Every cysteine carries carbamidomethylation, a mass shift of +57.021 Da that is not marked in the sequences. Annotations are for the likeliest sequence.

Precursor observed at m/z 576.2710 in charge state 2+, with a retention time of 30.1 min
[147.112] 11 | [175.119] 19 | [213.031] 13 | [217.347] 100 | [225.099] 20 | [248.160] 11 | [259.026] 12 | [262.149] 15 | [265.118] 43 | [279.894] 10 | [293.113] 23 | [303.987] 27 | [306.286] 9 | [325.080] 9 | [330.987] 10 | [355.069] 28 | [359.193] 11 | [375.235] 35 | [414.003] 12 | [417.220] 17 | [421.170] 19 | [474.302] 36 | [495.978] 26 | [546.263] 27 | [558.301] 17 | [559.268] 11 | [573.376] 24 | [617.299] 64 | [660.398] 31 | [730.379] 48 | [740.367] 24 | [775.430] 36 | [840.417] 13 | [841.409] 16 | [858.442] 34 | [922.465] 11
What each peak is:
y1	175.119
y2	262.149
y3	375.235
y4	474.302
y5	573.376
y6	660.398
y7	775.430
y8	922.465
Match: NDM[+15.9949]DSVVISR 0.99
Mods: oxidation on M3 | Molecular formula: C45H78N14O19S | Calculated mass: 1150.5288 Da | Explained intensity: 24% | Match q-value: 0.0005 | Protein: Protein PALS1 (pals1a, Q8JHF4) | Order taken from the database: N1-D2

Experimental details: The sample under study is from Danio rerio. Experimental condition: material: photoreceptor outer segments (retina); genotype: bbs1 knockout; time: adult, 5 months; extract: sucrose gradient enriched outer segments. The digestion used trypsin. The measurements used Q Exactive HF as the mass spectrometer and HCD for fragmentation.